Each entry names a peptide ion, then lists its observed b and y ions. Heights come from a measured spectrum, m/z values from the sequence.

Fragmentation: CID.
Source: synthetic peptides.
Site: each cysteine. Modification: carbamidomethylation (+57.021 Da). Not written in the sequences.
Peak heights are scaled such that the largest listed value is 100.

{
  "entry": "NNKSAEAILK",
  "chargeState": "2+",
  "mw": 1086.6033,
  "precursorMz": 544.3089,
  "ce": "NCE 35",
  "moz": [229.09, 260.20, 322.70, 357.19, 358.17, 373.28, 430.27, 444.32, 471.26, 487.29, 515.26, 573.36, 644.30, 715.34, 731.43, 828.42, 859.52, 941.51, 973.57],
  "height": [1, 12, 2, 43, 7, 5, 4, 18, 3, 43, 5, 8, 25, 3, 100, 11, 7, 9, 2],
  "assignment": ["b2", "y2", "y6++", "b3", "b7++", "y3", "y8++", "y4", "b9++", "y9++", "b5", "y5", "b6", "b7", "y7", "b8", "y8", "b9", "y9"]
}

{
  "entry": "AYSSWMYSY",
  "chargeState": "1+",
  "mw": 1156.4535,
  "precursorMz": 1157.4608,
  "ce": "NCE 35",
  "moz": [409.17, 432.18, 563.22, 595.25, 726.29, 749.30, 836.33, 889.35, 923.36, 976.39],
  "height": [1, 5, 16, 17, 70, 19, 12, 100, 17, 79],
  "assignment": ["b4", "y3", "y4", "b5", "b6", "y5", "y6", "b7", "y7", "b8"]
}

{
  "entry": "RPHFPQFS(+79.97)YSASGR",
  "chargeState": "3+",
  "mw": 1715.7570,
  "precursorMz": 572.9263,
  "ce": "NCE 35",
  "moz": [175.12, 232.14, 239.12, 254.16, 318.17, 319.17, 320.66, 382.20, 390.21, 391.22, 455.74, 477.24, 477.69, 538.29, 539.24, 590.25, 620.77, 640.30, 664.28, 732.31, 743.32, 763.40, 771.83, 780.84, 807.30, 910.47, 954.37, 1082.43, 1179.48],
  "height": [1, 2, 1, 74, 2, 5, 1, 29, 15, 12, 21, 28, 9, 43, 14, 34, 2, 17, 26, 100, 3, 14, 6, 3, 9, 2, 4, 3, 9],
  "assignment": ["y1", "y2", "y5++", "b2", "b5++", "y3", "y6++", "b6++", "y4", "b3", "b7++", "y5", "y8++", "b4", "b8++", "y10++", "b9++", "y6", "b10++", "y12++", "b12++", "b6", "b13++", "y13++", "y7", "b7", "y8", "y9", "y10"]
}

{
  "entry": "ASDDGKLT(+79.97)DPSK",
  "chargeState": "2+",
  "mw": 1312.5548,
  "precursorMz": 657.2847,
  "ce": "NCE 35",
  "moz": [234.14, 274.10, 331.20, 389.13, 434.68, 446.22, 463.22, 492.19, 520.74, 540.72, 574.25, 578.25, 584.23, 621.77, 627.24, 687.33, 740.32, 868.42, 925.44, 983.37, 1040.47, 1155.49, 1167.46],
  "height": [6, 2, 100, 14, 1, 28, 6, 2, 14, 1, 11, 19, 3, 13, 8, 12, 7, 8, 13, 44, 5, 1, 2],
  "assignment": ["y2", "b3", "y3", "b4", "b8++", "y4", "y8++", "b9++", "y9++", "b10++", "b6", "y10++", "b11++", "y11++", "y5", "b7", "y6", "y7", "y8", "b9", "y9", "y10", "b11"]
}

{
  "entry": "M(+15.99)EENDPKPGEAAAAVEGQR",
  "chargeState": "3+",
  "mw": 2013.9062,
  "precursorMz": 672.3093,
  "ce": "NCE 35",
  "moz": [277.09, 294.66, 303.18, 360.20, 365.70, 406.13, 489.24, 507.71, 520.17, 529.76, 572.23, 578.29, 588.31, 607.75, 635.20, 642.34, 643.27, 659.35, 678.79, 690.87, 714.31, 730.38, 732.25, 748.38, 763.84, 801.42, 805.40, 828.36, 856.88, 860.35, 869.92, 872.46, 920.90, 934.44, 957.40, 1143.46, 1155.58],
  "height": [4, 1, 3, 20, 1, 5, 25, 1, 5, 1, 2, 16, 32, 9, 60, 5, 20, 31, 5, 100, 31, 22, 2, 5, 18, 9, 13, 23, 3, 7, 19, 4, 3, 3, 1, 3, 7],
  "assignment": ["b2", "y5++", "y2", "y3", "y7++", "b3", "y4", "b9++", "b4", "y11++", "b10++", "y12++", "y5", "b11++", "b5", "y13++", "b12++", "y6", "b13++", "y14++", "b14++", "y7", "b6", "y15++", "b15++", "y8", "y16++", "b16++", "b17++", "b7", "y17++", "y9", "b18++", "y18++", "b8", "b10", "y12"]
}

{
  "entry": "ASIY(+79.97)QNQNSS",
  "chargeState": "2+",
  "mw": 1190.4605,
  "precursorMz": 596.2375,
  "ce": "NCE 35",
  "moz": [193.08, 272.16, 307.12, 435.18, 515.19, 549.23, 643.25, 677.28, 757.29, 885.35, 920.31, 999.39, 1086.43],
  "height": [19, 6, 19, 19, 87, 100, 87, 75, 19, 69, 62, 81, 6],
  "assignment": ["y2", "b3", "y3", "y4", "b4", "y5", "b5", "y6", "b6", "b7", "y7", "b8", "b9"]
}